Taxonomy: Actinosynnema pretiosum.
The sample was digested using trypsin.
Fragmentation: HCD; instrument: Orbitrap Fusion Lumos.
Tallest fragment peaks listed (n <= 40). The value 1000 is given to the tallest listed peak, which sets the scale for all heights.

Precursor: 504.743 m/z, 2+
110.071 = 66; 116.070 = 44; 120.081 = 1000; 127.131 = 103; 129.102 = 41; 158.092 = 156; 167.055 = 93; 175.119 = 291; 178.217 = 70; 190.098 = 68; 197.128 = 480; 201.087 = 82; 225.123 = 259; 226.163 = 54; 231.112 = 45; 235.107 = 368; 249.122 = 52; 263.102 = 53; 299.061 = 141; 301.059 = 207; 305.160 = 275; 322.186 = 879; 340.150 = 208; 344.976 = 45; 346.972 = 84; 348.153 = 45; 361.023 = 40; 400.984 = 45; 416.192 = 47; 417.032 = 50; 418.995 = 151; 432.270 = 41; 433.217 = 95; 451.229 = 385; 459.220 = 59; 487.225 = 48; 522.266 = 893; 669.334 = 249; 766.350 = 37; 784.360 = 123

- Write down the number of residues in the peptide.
  Length: 8 residues.

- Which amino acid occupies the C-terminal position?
  Arginine, written R.

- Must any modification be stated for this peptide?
  Yes, it is modified: cyclisation to pyroglutamate on the N-terminus.

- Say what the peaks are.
  175.119	y1
322.186	y2
451.229	y3
522.266	y4
669.334	y5
784.360	y6
225.123	b2
340.150	b3
158.092	y1-17
305.160	y2-17
433.217	y3-18
766.350	y6-18
197.128	a2
201.087	internal AE
235.107	internal DF-28
263.102	internal DF
348.153	internal FAE
120.081	immonium F

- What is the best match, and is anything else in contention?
  #1 [-17.0265]-QLDFAEFR | very strong

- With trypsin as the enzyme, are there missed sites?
  No missed sites.